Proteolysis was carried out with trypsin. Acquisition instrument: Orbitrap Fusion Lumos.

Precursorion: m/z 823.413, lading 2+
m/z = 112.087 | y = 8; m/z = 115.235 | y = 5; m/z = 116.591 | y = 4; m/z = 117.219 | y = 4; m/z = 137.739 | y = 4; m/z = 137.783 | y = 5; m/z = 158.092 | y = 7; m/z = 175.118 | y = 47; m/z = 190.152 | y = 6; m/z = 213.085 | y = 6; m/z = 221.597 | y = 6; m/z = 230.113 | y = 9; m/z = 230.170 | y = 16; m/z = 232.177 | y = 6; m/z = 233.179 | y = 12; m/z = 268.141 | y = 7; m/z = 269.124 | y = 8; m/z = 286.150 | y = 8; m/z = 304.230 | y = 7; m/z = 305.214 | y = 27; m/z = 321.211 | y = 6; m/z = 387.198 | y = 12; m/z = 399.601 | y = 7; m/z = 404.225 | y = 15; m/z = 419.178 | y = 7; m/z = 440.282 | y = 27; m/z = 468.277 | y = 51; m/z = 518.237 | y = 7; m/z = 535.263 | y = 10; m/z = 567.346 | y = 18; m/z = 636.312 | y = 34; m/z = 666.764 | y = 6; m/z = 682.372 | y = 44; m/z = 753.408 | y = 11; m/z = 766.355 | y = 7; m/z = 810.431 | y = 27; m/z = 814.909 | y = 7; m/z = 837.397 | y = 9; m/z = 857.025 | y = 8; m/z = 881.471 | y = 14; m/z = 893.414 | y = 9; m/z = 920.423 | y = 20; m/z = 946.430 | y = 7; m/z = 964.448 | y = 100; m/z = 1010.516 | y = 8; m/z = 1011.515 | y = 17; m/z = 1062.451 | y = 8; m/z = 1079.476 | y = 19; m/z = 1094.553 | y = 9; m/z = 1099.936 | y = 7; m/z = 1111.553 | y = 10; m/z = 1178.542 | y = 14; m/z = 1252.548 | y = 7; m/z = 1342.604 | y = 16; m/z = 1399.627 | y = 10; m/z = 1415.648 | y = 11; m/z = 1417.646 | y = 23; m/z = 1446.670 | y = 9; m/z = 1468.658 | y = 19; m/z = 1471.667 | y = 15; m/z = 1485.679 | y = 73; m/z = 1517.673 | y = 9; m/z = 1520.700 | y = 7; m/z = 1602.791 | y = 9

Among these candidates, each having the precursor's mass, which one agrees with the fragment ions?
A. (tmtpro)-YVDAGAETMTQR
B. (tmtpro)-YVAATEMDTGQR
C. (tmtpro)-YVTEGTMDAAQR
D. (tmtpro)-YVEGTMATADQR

Candidate A. Series b and y, matched ions: 16 for A, 5 for B, 5 for C and 7 for D.

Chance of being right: 0.99
Explained peaks:
ion	m/z
y9	964.448
b1	468.277
y1	175.118
b3	682.372
y5	636.312
a1	440.282
cleaved tag	305.214
b5	810.431
y10	1079.476
b2	567.346
y3	404.225
y11	1178.542
b6	881.471
y3-NH3	387.198
b4	753.408
y4	535.263
b8	1111.553
y8	893.414
internal TQ	230.113
y2-NH3	286.150
b7	1010.516
imm(R-NH3)	112.087
y10-NH3	1062.451
y1-NH3	158.092
y9-H2O	946.430
y4-NH3	518.237